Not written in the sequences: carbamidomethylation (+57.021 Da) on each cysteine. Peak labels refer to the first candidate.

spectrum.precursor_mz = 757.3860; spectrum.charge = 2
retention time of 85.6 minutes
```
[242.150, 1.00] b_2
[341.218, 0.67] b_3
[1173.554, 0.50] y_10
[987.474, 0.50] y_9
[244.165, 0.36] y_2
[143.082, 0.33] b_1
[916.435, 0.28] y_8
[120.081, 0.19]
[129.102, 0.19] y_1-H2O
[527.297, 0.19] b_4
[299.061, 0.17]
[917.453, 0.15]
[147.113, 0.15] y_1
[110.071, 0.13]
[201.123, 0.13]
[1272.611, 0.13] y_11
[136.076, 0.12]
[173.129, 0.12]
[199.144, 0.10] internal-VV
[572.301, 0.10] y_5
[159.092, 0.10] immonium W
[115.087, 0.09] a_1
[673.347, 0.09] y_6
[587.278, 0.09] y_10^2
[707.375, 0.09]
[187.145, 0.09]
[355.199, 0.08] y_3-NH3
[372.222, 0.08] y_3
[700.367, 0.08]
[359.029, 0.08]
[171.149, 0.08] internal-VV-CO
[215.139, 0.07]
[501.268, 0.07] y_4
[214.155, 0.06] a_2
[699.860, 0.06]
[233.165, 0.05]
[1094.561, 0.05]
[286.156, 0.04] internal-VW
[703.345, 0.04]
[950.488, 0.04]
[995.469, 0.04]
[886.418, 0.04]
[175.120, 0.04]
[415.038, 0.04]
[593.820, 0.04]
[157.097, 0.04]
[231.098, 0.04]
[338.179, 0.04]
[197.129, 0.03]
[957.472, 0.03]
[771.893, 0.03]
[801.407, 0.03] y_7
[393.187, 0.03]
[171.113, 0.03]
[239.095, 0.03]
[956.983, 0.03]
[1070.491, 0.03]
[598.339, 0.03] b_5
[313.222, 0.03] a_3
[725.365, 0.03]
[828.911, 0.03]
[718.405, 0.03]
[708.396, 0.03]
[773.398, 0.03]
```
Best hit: (carb)-VVVWADQTAEQPK [99%]
Mods: carbamylation on the N-terminus; Chemical formula: C67H104N18O22; Theoretical neutral mass: 1512.7573 Da; Taxon: Homo sapiens; Observed mass: 1512.757 Da; Order not fixed by the main ion series: none

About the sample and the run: Source species: Homo sapiens. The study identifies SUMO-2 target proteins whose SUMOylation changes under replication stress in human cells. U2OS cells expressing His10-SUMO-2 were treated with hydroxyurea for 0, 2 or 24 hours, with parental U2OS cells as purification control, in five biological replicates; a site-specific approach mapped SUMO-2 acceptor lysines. The sample: strain: U2OS; treatment: hydroxyurea; time: 24 h; extract: His10-SUMO-2 conjugate purification (denaturing). The peptides result from digestion with trypsin. Fragmentation method: HCD.